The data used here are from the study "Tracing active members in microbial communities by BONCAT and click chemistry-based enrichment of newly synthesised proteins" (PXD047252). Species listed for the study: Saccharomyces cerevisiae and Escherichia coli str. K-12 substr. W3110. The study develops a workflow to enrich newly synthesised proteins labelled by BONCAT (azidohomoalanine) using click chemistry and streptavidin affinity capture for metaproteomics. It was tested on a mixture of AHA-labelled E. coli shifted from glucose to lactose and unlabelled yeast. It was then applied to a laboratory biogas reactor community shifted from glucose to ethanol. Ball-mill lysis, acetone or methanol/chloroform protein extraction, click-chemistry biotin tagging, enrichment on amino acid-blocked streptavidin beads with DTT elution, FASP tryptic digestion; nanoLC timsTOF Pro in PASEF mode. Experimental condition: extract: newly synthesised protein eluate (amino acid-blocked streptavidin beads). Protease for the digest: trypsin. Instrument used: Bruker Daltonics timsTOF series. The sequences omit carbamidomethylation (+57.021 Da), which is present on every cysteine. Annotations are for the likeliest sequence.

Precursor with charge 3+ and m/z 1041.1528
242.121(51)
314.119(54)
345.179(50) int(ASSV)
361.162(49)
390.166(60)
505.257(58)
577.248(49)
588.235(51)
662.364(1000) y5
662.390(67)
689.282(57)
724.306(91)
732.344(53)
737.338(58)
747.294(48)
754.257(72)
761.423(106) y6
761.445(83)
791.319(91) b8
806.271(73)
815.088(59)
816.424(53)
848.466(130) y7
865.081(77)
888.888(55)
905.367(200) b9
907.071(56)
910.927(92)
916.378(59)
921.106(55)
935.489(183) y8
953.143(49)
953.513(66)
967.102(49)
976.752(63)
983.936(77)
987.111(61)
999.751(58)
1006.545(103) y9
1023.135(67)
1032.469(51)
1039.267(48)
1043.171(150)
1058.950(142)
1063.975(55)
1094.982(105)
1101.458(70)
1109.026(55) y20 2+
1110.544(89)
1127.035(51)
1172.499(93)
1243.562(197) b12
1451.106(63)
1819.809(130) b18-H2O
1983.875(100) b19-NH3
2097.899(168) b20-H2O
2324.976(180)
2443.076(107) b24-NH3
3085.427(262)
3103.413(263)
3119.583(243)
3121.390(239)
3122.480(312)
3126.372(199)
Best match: SEGSPEGFNPQLFTSGTTYDASSVPLYNR
Assignment confidence: 0.90
PTMs: none; Monoisotopic mass: 3120.4312 Da; Precursor mass error: +1.7 ppm; Intensity explained: 36%; Cleavages seen: 8 of 28; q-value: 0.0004; From protein: Dipeptide-binding protein (dppA, P23847); Residues: 35-63; Species: Escherichia coli; Order not fixed by the main ion series: S1-F8, P10-L12, F13-D20, P25-R29